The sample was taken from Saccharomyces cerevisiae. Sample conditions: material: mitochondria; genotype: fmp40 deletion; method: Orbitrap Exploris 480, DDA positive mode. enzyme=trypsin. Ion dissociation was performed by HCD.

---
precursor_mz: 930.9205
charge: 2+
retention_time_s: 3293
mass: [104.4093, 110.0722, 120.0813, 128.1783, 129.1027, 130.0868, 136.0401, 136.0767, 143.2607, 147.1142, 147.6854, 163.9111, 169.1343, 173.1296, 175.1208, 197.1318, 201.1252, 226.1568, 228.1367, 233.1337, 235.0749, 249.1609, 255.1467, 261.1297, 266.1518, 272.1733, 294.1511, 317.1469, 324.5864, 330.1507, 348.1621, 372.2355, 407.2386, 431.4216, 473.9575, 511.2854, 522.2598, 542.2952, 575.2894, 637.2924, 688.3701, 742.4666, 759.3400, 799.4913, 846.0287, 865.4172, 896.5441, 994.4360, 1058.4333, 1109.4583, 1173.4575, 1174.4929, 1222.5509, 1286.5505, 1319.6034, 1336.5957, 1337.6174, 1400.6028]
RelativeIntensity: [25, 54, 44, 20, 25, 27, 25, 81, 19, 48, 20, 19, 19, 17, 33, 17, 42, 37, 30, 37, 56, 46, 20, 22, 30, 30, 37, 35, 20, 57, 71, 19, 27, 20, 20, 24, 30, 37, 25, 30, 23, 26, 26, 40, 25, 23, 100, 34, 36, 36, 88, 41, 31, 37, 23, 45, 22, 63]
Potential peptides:
1) ISM[+15.9949]INLDEEYDDLM[+15.9949]K 99%
PTMs: oxidation on M3 and oxidation on M14
Molecular formula: C78H125N17O31S2
Calculated monoisotopic mass: 1859.8169 Da
Matched intensity: 42%
Protein: Protein ARG5,6, mitochondrial (ARG5,6, Q01217)
Residues: 284-298
Organism: Saccharomyces cerevisiae
Neutral mass: 1859.826 Da
Stretches of unproven order: I1-S2, E8-Y10
Explained peaks: 1173.4575 (y9), 136.0767 (Y immonium), 348.1621 (b3), 1400.6028 (y11), 330.1507 (b3-H2O), 147.1142 (y1), 1336.5957 (y11-CH4SO), 201.1252 (b2), 1286.5505 (y10), 294.1511 (y2), 1058.4333 (y8), 1222.5509 (y10-CH4SO), 522.2598 (y4), 637.2924 (y5), 130.0868 (y1-NH3), 407.2386 (y3), 575.2894 (b5), 129.1027 (y1-H2O), 688.3701 (b6), 173.1296 (a2)